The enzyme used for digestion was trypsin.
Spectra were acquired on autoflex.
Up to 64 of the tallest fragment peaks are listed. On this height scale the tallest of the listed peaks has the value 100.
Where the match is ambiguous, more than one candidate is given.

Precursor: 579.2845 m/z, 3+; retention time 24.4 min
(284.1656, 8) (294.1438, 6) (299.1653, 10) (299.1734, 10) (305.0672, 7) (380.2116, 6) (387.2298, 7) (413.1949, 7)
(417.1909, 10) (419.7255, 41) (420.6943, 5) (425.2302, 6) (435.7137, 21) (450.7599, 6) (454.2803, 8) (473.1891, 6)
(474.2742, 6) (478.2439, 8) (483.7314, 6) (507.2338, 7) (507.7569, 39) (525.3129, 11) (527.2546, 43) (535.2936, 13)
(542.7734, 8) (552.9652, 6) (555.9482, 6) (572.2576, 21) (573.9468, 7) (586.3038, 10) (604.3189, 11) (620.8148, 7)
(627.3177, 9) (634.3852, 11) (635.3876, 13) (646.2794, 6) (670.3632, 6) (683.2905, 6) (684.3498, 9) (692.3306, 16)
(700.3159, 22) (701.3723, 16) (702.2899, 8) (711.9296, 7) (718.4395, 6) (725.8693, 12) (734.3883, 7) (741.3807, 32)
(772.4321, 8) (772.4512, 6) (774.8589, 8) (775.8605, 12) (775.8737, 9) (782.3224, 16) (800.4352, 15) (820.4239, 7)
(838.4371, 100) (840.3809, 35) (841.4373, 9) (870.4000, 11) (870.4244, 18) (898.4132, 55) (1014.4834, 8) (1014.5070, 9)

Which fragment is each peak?
284.1656 → y2
299.1734 → b3
419.7255 → y8++
454.2803 → y4
525.3129 → y5
535.2936 → b5
604.3189 → b6-H3PO4
620.8148 → y12-H3PO4++
670.3632 → y13-H3PO4++
701.3723 → b7-H3PO4
702.2899 → b6
734.3883 → y14-H3PO4++
741.3807 → y7
774.8589 → y14-NH3++
782.3224 → b7-NH3
800.4352 → b8-H3PO4
820.4239 → y8-H2O
838.4371 → y8
870.4244 → a8
898.4132 → b8

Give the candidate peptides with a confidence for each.
AVQVHS(+79.97)PVPSEAGIHK
P(correct): 99%